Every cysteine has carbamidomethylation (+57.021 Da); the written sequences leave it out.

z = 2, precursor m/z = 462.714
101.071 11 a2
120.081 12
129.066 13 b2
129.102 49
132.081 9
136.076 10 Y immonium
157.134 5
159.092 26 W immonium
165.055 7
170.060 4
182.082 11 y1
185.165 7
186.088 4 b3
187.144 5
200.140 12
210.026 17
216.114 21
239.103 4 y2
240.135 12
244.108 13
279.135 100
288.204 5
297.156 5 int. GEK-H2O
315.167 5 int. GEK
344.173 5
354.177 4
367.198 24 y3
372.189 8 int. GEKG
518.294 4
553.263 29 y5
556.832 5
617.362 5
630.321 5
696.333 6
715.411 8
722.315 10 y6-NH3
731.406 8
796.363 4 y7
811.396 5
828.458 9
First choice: GAGWGEKGY - 0.99
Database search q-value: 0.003 | Organism: Caenorhabditis elegans | Precursor neutral mass: 923.413 Da | Residues whose order the peaks leave open: G1-A2, G5-E6

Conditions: The sample was obtained from Caenorhabditis elegans. Protease used: chymotrypsin.